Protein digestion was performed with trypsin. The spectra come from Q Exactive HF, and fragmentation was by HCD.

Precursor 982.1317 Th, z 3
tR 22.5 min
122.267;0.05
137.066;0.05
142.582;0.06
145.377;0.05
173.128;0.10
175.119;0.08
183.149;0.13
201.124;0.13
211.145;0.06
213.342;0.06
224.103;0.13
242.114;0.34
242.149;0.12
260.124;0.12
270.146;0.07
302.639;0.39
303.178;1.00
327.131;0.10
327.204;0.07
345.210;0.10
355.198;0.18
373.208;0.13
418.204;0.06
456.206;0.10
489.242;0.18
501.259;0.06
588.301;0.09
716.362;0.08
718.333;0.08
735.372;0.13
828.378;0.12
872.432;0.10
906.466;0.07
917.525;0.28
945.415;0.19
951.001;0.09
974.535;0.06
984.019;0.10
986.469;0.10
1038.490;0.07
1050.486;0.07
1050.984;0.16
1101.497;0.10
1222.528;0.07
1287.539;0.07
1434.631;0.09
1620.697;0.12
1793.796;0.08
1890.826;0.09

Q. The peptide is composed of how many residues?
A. Its length is 27 residues.

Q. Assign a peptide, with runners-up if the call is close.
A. ATSLQNTEPLPTAADFGEDNHFVADQR (confidence 0.99)

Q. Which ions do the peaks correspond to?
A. int SL-CO = 173.128; y1 = 175.119; int PL-CO = 183.149; int SL = 201.124; int PL = 211.145; b3-H2O = 242.114; int LQ = 242.149; b3 = 260.124; y2 = 303.178; a4 = 345.210; b4-H2O = 355.198; b4 = 373.208; y3 = 418.204; int PTAAD = 456.206; y4 = 489.242; b5 = 501.259; y5 = 588.301; b7 = 716.362; y6-NH3 = 718.333; y6 = 735.372; b8-NH3 = 828.378; y7 = 872.432; y17^2 = 945.415; y8 = 986.469; b10-NH3 = 1038.490; y19^2 = 1050.486; y19^2+i = 1050.984; y9 = 1101.497; y22^2 = 1222.528; y11 = 1287.539; y12 = 1434.631; y14 = 1620.697

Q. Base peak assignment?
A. The peak at m/z 303.178 is the ion y2, which here means the last 2 residues (QR), charge 1+.

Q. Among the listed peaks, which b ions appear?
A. b3, b4, b5 and b7.

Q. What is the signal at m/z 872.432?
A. m/z 872.432, ion y7, the last 7 residues (HFVADQR), charge 1+.